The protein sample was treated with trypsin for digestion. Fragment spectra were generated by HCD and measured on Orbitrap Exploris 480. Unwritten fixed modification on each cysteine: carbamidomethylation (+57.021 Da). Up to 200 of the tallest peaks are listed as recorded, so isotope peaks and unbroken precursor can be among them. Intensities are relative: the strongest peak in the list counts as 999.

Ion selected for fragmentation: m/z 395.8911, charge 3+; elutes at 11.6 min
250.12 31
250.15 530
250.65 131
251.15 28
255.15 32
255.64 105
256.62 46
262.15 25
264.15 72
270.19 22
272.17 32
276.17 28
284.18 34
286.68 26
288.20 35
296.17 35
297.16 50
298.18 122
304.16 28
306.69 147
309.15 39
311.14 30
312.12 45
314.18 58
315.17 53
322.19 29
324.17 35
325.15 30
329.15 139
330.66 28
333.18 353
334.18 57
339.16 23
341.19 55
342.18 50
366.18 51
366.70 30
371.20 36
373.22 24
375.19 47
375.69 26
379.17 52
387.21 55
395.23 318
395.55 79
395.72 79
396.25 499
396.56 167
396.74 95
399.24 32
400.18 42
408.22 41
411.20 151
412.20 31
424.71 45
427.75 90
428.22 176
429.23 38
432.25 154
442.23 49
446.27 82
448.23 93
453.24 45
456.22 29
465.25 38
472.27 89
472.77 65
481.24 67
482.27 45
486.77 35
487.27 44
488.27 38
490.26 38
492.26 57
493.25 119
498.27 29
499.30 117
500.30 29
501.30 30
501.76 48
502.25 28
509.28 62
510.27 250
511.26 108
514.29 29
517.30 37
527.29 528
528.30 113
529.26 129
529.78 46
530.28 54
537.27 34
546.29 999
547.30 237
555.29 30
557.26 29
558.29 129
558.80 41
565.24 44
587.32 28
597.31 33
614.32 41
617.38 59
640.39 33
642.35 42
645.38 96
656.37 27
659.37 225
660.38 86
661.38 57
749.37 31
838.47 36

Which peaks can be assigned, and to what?
333.18 is y3+; 432.25 is y4+; 546.29 is y5+; 659.37 is y6+; 334.18 is y9+++; 314.18 is b3+; 428.22 is b4+; 527.29 is b5+; 264.15 is b5++; 315.17 is y3-H2O+; 642.35 is y6-NH3+; 427.75 is y8-H2O++; 296.17 is b3-H2O+; 297.16 is b3-NH3+; 411.20 is b4-NH3+; 509.28 is b5-H2O+; 510.27 is b5-NH3+; 255.15 is b5-H2O++; 255.64 is b5-NH3++; 329.15 is internal NVD; 342.18 is internal QNV; 371.20 is internal KQN; 442.23 is internal INVD; 412.20 is b4-NH3+ isotope; 511.26 is b5-NH3+ isotope; 528.30 is b5+ isotope; 547.30 is y5+ isotope; 660.38 is y6+ isotope; 661.38 is y6+ 2nd isotope

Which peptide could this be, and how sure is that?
{"GKQNVINVDAK": "confident"}